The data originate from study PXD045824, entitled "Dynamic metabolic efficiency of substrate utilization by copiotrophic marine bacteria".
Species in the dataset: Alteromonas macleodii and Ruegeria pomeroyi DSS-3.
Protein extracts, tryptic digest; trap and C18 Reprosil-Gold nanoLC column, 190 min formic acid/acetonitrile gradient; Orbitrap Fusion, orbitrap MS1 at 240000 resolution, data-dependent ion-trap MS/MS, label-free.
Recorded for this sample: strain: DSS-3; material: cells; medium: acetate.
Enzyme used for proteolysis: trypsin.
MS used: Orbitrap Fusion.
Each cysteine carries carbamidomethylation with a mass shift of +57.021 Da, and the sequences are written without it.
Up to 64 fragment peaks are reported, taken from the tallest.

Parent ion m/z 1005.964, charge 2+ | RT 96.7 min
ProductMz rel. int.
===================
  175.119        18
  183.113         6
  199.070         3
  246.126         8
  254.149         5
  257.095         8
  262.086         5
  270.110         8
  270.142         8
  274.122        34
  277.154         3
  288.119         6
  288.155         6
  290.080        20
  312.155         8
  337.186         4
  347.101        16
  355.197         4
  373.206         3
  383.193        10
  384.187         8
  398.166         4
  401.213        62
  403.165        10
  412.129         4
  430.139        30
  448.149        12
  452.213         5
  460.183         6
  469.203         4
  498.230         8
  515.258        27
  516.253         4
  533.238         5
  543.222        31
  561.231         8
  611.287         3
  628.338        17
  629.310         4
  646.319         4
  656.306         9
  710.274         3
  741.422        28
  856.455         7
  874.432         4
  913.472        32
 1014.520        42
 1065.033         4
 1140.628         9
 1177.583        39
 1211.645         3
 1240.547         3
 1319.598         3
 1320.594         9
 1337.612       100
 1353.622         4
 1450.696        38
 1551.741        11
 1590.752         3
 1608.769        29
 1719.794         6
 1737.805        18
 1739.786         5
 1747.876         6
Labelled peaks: [(175.119, "y1"), (401.213, "y3"), (515.258, "y4"), (628.338, "y5"), (741.422, "y6"), (856.455, "y7"), (913.472, "y8"), (1014.520, "y9"), (1177.583, "y10"), (1337.612, "y11"), (1450.696, "y12"), (1551.741, "y13"), (1608.769, "y14"), (1737.805, "y15"), (274.122, "b2"), (403.165, "b3"), (460.183, "b4"), (561.231, "b5"), (384.187, "y3-NH3"), (498.230, "y4-NH3"), (1319.598, "y11-H2O"), (1320.594, "y11-NH3"), (1590.752, "y14-H2O"), (1719.794, "y15-H2O"), (543.222, "b5-H2O"), (656.306, "b6-H2O"), (246.126, "a2"), (533.238, "a5"), (262.086, "internal CE-CO"), (270.110, "internal EGT-H2O"), (288.119, "internal EGT"), (290.080, "internal CE"), (347.101, "internal CEG"), (448.149, "internal CEGT")]
Proposed peptides:
- ICEGTICYTGDILNPER - secure, 99%
Mods: only the fixed ones
Theoretical neutral mass: 2009.9187 Da
Intensity explained: 80%
Cleavages seen: 14 of 16
Order not fixed by the main ion series: I1-C2, P15-E16